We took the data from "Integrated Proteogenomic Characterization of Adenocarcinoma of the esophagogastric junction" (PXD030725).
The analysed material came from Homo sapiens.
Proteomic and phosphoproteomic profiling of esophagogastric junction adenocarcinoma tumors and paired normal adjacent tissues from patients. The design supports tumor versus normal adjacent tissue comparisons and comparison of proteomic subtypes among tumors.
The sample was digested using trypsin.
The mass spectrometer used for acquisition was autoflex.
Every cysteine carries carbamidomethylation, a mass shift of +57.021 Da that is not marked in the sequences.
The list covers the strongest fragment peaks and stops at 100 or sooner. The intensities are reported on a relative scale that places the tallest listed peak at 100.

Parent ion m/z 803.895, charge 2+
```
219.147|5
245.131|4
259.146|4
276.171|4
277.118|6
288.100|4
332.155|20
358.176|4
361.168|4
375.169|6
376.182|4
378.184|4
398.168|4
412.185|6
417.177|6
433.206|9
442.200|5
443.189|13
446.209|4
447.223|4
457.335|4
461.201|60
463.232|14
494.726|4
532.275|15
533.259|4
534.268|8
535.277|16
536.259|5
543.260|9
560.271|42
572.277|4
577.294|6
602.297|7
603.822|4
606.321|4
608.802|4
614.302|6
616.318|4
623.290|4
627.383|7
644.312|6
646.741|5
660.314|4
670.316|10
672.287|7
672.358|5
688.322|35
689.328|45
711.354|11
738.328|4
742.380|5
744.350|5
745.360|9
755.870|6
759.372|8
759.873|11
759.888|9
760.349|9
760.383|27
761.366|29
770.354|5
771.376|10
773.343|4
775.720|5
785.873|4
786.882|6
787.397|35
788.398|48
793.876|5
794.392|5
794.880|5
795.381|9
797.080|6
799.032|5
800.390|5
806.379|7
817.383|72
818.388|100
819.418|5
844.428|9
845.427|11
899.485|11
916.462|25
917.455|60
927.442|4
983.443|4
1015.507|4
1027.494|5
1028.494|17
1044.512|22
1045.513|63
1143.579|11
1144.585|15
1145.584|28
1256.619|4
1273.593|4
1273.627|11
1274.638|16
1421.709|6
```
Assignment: EKKSCGQVVEEWK 0.35
Precursor neutral mass: 1605.775 Da
Peak identities:
818.388 → b7
917.455 → b8
1145.584 → b10
794.880 → precursor-H2O++
795.381 → precursor-NH3++
Further peaks fit a co-eluting peptide: SPFEVQVGPEAGMQK, 2+, precursor 802.39. Ions: b4 461.201, y4 463.232, y5 534.268, b5 560.271, b7 787.397, y8 817.383, y10 1044.512, y11 1143.579